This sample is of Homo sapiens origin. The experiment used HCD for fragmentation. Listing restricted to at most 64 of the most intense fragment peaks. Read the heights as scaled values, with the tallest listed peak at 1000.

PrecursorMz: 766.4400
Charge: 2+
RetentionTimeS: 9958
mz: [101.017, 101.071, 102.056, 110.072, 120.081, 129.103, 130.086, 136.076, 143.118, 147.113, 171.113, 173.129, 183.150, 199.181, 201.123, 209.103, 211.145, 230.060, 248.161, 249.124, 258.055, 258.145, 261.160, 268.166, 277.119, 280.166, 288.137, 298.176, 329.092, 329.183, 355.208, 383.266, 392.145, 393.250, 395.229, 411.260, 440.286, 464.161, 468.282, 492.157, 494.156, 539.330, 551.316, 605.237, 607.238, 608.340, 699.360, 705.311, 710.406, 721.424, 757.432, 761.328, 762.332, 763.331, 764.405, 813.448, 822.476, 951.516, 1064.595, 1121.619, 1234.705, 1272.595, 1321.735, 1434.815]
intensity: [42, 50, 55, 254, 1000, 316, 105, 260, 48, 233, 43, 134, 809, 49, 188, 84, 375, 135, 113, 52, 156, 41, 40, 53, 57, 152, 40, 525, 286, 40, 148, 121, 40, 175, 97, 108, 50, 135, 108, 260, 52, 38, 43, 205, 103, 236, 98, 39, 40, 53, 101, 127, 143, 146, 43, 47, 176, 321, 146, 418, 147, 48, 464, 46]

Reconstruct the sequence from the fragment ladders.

The precursor at m/z 766.4400, charge 2+, has a neutral mass of 1530.865 Da.

Stepping through the y ions from the C-terminus, beginning from water plus a proton (19.018):
y1 147.113: +128.095 = K
y2 248.161: +101.048 = T
y3 395.229: +147.068 = F
y? 551.316: +156.087 = perhaps R, or G + V (order unknown)
y? 608.340: +57.024 = G
y? 721.424: +113.084 = L/I
y? 822.476: +101.052 = T
y? 951.516: +129.040 = E
y? 1064.595: +113.079 = L/I
y? 1121.619: +57.024 = G
y? 1234.705: +113.086 = L/I
y? 1321.735: +87.030 = S
y? 1434.815: +113.080 = L/I
From the final y ion to the full peptide (MH+): 97.06 = P

The b series is read from the N-terminus and starts from a proton (1.007):
b2 211.145: +210.138 = perhaps L/I + P (order unknown)
b3 298.176: +87.031 = S
b4 411.260: +113.084 = L/I
b5 468.282: +57.022 = G
b7 710.406: +242.124 = perhaps E + L/I, or K + N (order unknown)

That gives PLSLGLETLG[gap 156.087]FTK; these steps do not settle the rest. Mass does not tell L from I, so L stands for either.

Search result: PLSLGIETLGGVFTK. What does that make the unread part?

The gap of 156.087 is GV, calculated 156.090.
The whole peptide comes to 1530.866 Da, against 1530.865 measured.

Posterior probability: 0.99
Peak assignments:
y1 +K	147.113
y2 +T	248.161
y3 +F	395.229
y5 +GV	551.316
y6 +G	608.340
y7 +L	721.424
y8 +T	822.476
y9 +E	951.516
y10 +I	1064.595
y11 +G	1121.619
y12 +L	1234.705
y13 +S	1321.735
y14 +L	1434.815
b2 +PL	211.145
b3 +S	298.176
b4 +L	411.260
b5 +G	468.282
b7 +IE	710.406
y1-H2O	129.103
y1-NH3	130.086
b3-H2O	280.166
b4-H2O	393.250
a2	183.150
a4	383.266
a5	440.286
p-H2O++	757.432
internal LG-CO	143.118
internal LG	171.113
internal LS-CO	173.129
internal LS	201.123
internal FT	249.124
internal SLG	258.145
internal TLGG	329.183
imm(E)	102.056
imm(F)	120.081